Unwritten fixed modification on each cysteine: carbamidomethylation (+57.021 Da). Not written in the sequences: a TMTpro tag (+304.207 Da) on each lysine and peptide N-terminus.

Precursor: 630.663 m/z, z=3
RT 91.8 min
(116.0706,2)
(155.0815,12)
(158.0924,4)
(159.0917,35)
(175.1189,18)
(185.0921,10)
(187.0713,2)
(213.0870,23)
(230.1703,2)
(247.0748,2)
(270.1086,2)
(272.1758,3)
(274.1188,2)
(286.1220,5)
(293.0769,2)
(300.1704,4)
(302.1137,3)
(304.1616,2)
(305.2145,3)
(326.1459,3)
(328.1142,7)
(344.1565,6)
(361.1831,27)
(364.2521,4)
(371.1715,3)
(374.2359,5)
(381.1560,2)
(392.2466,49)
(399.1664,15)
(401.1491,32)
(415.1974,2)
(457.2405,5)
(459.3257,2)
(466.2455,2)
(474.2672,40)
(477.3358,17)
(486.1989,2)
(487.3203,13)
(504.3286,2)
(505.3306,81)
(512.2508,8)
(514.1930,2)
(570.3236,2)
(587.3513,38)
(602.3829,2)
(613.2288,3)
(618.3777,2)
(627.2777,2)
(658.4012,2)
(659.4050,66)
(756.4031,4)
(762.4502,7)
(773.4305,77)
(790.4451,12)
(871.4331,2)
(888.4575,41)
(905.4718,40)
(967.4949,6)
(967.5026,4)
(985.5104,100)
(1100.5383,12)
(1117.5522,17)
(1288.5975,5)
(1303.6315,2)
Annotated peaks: 155.0815 = int. PG | 158.0924 = y1-NH3 | 159.0917 = W immonium | 175.1189 = y1 | 185.0921 = int. DP-CO | 187.0713 = int. GE | 213.0870 = int. DP | 247.0748 = int. MD | 272.1758 = int. WL-CO | 274.1188 = int. DW-CO | 286.1220 = int. PGM | 300.1704 = int. WL | 302.1137 = int. DW | 304.1616 = y2 | 305.2145 = intact tag | 328.1142 = int. DPD | 344.1565 = y3-NH3 | 361.1831 = y3 | 364.2521 = a1 | 392.2466 = b1 | 399.1664 = int. PDW | 401.1491 = int. PGMD | 415.1974 = int. DWL | 457.2405 = y4-NH3 | 474.2672 = y4 | 477.3358 = a2 | 487.3203 = b2-H2O | 505.3306 = b2 | 512.2508 = int. PDWL | 514.1930 = int. DPDW | 570.3236 = y5-NH3 | 587.3513 = y5 | 602.3829 = b3 | 613.2288 = int. PGMDPD | 659.4050 = b4 | 756.4031 = y6-NH3 | 762.4502 = a5 | 773.4305 = y6 | 790.4451 = b5 | 871.4331 = y7-NH3 | 888.4575 = y7 | 905.4718 = b6 | 967.5026 = y8-H2O | 985.5104 = y8 | 1100.5383 = y9 | 1117.5522 = b8 | 1288.5975 = y11 | 1303.6315 = b9
Candidates:
* SLPGMDPDWLIGER (confidence 0.99)
Modifications: only the fixed ones
Elemental formula: C78[13C]7H133N19[15N]2O25S
Theoretical neutral mass: 1888.9678 Da
Share of listed intensity explained: 96%
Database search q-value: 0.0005
Protein: Endophilin-B2 (Sh3glb2, Q5PPJ9)
Taxon: Rattus norvegicus
Neutral mass: 1888.967 Da
Residues the ladder does not order: none

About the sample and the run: The sample is from Rattus norvegicus. Sample details: material: hippocampus; time: aged (70 weeks old at start); tmt mix: ethanol gavage and water gavage rats; fraction: 3. Digestion was done with trypsin. Measured on Q Exactive HF.